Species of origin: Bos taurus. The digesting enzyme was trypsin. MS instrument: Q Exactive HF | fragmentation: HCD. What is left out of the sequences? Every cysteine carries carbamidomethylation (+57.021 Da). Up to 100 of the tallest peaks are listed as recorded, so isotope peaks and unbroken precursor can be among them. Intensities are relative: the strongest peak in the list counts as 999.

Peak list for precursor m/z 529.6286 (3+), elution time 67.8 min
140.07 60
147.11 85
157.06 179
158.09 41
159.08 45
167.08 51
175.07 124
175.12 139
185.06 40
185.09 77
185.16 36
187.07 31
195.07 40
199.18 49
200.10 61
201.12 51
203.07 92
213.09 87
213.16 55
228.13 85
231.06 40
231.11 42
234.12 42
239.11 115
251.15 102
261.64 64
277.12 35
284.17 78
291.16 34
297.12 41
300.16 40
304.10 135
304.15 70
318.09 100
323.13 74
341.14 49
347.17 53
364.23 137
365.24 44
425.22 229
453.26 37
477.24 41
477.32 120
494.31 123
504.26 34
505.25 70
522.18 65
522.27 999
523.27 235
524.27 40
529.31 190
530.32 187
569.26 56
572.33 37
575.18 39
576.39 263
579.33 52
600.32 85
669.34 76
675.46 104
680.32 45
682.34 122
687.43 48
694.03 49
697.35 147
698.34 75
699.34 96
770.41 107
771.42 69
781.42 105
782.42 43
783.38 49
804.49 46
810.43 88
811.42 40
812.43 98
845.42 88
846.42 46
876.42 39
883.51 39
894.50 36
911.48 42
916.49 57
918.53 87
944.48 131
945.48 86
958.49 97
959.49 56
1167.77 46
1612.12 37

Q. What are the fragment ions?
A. [(175.12, "y1 +R"), (425.22, "y3 +SY"), (522.27, "y4 +P"), (261.64, "y4^2+"), (669.34, "y5 +F"), (783.38, "y6 +N"), (364.23, "b3 +LLH"), (477.32, "b4 +L"), (576.39, "b5 +V"), (675.46, "b6 +V"), (804.49, "b7 +E"), (918.53, "b8 +N"), (158.09, "y1-17"), (504.26, "y4-18"), (199.18, "a2"), (365.24, "b3 isotope"), (523.27, "y4 isotope"), (524.27, "y4 2nd isotope")]

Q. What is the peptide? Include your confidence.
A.
  LLHLVVENFPSYR	0.98